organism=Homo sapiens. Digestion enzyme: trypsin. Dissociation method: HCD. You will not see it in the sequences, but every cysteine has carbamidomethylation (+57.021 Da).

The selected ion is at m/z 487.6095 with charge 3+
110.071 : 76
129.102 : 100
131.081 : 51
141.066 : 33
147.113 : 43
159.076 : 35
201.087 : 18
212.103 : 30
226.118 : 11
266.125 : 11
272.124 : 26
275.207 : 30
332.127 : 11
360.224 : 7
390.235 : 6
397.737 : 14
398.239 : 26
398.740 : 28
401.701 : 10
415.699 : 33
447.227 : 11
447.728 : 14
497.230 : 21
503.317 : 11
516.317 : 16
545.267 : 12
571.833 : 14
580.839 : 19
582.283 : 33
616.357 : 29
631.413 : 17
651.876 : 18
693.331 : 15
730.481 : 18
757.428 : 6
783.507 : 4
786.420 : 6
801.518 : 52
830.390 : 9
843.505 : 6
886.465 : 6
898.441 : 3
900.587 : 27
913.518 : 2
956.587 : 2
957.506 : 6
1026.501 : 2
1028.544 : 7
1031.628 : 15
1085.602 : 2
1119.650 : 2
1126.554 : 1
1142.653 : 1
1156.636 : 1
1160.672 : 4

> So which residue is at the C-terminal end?
The residue is lysine (K).

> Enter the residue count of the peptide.
Length: 14 residues.

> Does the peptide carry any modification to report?
No.

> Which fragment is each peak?
129.102 y(1)-H2O | 131.081 a(2) | 141.066 b(2)-H2O | 147.113 y(1) | 159.076 b(2) | 201.087 int(AE) | 212.103 b(3)-H2O | 272.124 int(AAE) | 275.207 y(2) | 332.127 int(AEM) | 390.235 y(3) | 503.317 y(4) | 516.317 y(9)++ | 571.833 y(10)-H2O++ | 580.839 y(10)++ | 616.357 y(11)++ | 631.413 y(5) | 651.876 y(12)++ | 730.481 y(6) | 783.507 y(7)-H2O | 801.518 y(7) | 900.587 y(8) | 1031.628 y(9) | 1142.653 y(10)-H2O | 1160.672 y(10)

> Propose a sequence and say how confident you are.
GTAAEMVAVKLDKK, 0.99

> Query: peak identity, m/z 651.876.
The annotation at m/z 651.876 is y(12)++, which stands for the last 12 residues (AAEMVAVKLDKK), charge 2+.

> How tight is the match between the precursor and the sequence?
Calc. m/z 487.6096, error -0.1 ppm.

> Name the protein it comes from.
Sec1 family domain-containing protein 1 (SCFD1, Q8WVM8), residues 215 to 228.

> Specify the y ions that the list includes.
y1, y2, y3, y4, y5, y6, y7, y8, y9, y10, y11 and y12.